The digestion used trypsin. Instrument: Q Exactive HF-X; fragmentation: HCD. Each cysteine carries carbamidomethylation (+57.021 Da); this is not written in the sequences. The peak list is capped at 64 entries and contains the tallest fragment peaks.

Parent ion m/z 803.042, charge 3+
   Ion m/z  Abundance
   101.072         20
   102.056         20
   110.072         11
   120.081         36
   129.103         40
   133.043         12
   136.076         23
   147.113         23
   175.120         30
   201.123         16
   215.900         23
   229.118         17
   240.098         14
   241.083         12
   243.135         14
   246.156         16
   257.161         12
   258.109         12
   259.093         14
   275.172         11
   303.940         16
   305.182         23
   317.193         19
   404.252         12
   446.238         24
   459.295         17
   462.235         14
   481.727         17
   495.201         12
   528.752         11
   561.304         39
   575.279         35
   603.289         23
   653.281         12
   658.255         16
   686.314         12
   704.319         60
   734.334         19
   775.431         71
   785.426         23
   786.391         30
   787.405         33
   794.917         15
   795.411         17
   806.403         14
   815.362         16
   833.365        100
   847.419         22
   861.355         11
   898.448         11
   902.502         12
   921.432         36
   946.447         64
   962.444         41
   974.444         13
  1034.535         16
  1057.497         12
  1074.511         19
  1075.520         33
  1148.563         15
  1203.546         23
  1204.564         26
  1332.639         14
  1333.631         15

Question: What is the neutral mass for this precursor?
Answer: Multiplying (m/z − 1.00728) by 3 gives a neutral mass of 2406.104 Da.

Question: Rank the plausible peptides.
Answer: KM[Oxidation]AQQMLDLEEQLEEEEAAR
Confidence in the match: strong, 85%
Could also be: KMAQQM[Oxidation]LDLEEQLEEEEAAR (very weak, 10%)
These differ only in where the modification sits.

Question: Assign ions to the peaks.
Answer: {"175.12": "y1+", "246.16": "y2+", "317.19": "y3+", "446.24": "y4+", "575.28": "y5+", "704.32": "y6+", "833.37": "y7+", "946.45": "y8+", "1074.51": "y9+", "1203.55": "y10+", "603.29": "b5+", "734.33": "b6+", "847.42": "b7+", "962.44": "b8+", "481.73": "b8++", "1075.52": "b9+", "1204.56": "b10+", "1333.63": "b11+", "686.31": "y6-H2O+", "815.36": "y7-H2O+", "528.75": "y9-H2O++", "229.12": "b4-H2O++", "898.45": "b8-CH4SO+", "240.10": "internal EQ-H2O", "241.08": "internal EE-H2O", "243.14": "internal LE", "258.11": "internal EQ", "259.09": "internal EE", "101.07": "immonium Q", "102.06": "immonium E"}

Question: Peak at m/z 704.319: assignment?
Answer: Assignment for m/z 704.319: y6+, i.e. the last 6 residues (EEEAAR), charge 1+.

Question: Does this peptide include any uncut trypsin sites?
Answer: The sequence shows 1: after K1.

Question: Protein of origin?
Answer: Myosin-11 (Myh11, O08638), residues 947 to 966.